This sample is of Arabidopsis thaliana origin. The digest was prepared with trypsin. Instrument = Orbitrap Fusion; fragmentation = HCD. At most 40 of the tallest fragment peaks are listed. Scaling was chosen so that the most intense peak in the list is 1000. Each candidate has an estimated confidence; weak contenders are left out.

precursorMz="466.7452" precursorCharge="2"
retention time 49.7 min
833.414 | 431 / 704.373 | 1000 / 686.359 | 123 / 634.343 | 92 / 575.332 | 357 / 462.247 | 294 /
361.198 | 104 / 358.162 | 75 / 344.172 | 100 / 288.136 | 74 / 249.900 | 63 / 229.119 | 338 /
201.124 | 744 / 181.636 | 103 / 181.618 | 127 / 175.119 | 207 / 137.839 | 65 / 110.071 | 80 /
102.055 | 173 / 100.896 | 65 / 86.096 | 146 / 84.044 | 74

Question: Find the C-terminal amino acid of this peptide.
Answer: That is arginine (R).

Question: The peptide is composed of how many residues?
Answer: 7 residues in total.

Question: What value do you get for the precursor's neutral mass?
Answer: 931.476 Da, from (m/z − 1.00728) × 2.

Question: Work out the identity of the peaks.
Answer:
84.04,imm E-H2O
86.10,imm L/I
102.06,imm E
175.12,y1
201.12,a2
229.12,b2
288.14,internal TW
344.17,y2-NH3
358.16,b3
361.20,y2
462.25,y3
575.33,y4
686.36,y5-H2O
704.37,y5
833.41,y6

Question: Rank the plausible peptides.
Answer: VEELTWR
P(correct): 0.99
Alternatives: -

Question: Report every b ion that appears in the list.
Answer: b2 and b3.

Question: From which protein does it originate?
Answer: Myosin-8 (XI-B, F4I460), residues 898 to 904; number of other genes with the same peptide: 26.